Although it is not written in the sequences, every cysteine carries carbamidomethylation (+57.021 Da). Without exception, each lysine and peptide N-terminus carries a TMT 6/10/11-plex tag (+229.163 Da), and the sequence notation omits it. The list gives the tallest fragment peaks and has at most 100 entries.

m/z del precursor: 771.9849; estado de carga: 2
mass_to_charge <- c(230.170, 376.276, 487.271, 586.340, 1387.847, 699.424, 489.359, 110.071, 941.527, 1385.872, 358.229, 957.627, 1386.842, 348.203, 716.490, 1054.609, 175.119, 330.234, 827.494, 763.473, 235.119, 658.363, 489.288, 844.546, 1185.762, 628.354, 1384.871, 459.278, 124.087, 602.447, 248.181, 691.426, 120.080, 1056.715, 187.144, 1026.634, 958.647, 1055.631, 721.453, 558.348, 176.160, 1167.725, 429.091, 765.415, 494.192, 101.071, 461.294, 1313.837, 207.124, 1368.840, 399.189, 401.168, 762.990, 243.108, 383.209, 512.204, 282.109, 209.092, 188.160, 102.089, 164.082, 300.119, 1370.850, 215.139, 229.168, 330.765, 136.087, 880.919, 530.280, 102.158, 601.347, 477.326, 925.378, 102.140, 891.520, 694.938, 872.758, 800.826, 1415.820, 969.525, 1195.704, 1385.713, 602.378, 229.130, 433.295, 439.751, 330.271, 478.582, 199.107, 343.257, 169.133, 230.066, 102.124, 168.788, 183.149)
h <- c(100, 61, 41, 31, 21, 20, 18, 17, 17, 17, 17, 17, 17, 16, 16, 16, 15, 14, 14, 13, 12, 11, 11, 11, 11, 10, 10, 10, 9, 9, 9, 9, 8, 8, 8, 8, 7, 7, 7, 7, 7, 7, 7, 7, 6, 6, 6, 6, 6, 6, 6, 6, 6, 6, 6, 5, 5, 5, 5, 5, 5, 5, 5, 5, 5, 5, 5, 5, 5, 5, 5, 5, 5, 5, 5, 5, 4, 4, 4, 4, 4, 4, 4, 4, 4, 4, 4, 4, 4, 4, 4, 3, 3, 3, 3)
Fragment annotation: 376.276 (y1 +K); 489.359 (y2 +L); 602.447 (y3 +L); 716.490 (y4 +N); 844.546 (y5 +Q); 957.627 (y6 +L); 358.229 (b1 +Q); 487.271 (b2 +E); 586.340 (b3 +V); 699.424 (b4 +L); 941.527 (b6 +QN); 1054.609 (b7 +L); 1167.725 (y8-H2O); 330.234 (a1); 459.278 (a2); 558.348 (a3); 763.473 (p-NH3^2); 101.071 (Q immonium); 230.170 (intact tag)
Putative peptide: QEVLQNLLK (99%)
Modifications: only the fixed ones; Intensity explained: 45%; Bond coverage: 8 of 8; Stretches of unproven order: none

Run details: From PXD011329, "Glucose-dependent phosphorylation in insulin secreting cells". The sample analysed here came from Rattus norvegicus. Sample details: strain: INS-1E; material: cell lysate; medium: Krebs-Ringer bicarbonate HEPES buffer; multiplexed conditions: high glucose 16.7 mM and low glucose 2.5 mM at 5, 30 and 60 min. Digestion of the proteins employed trypsin. The instrument was LTQ Orbitrap Elite.